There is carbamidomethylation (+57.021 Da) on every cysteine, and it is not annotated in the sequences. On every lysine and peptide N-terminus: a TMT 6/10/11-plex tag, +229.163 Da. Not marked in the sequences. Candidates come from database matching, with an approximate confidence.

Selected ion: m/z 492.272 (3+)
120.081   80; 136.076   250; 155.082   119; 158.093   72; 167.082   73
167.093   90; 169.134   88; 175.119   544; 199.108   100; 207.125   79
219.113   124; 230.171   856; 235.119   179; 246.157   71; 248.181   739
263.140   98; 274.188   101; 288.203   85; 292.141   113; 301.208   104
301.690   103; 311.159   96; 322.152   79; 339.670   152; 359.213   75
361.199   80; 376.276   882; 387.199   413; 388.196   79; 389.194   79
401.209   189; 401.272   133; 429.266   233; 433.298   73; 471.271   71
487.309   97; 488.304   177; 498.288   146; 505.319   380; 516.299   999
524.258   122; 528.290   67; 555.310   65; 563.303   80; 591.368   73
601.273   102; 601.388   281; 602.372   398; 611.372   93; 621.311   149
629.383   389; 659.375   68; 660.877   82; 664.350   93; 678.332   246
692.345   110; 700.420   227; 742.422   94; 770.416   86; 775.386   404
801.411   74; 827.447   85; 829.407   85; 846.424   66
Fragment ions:
  158.093 y1-NH3
  175.119 y1
  230.171 intact tag
  292.141 internal GPH
  301.208 b1
  311.159 y5 2+
  339.670 y6 2+
  387.199 y3
  388.196 y7 2+
  389.194 internal PGPH
  401.272 a3
  429.266 b3
  488.304 a4
  498.288 b4-H2O
  516.299 b4
  524.258 y4
  601.273 internal PGPHPD
  601.388 a5
  611.372 b5-H2O
  621.311 y5
  629.383 b5
  678.332 y6
  700.420 b6
  775.386 y7
  846.424 y8
Suggested sequence: AGASLAPGPHPDR
P(correct): 99%
Mods: only the fixed ones
Chemical formula: C61[13C]4H104N19[15N]O19
Backbone bonds with an ion: 10 of 12
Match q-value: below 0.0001
Source protein: MAP7 domain-containing protein 1 (Map7d1, A2AJI0)
Taxon: Mus musculus
Order taken from the database: G2-A3, P11-D12

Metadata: Sample from Mus musculus. Sample conditions: material: spinal cord, Triton X-100 insoluble fraction; extract: 0.5% Triton X-100 insoluble fraction. Digestion enzyme: trypsin. Tandem mass spectra were obtained on Orbitrap Fusion Lumos.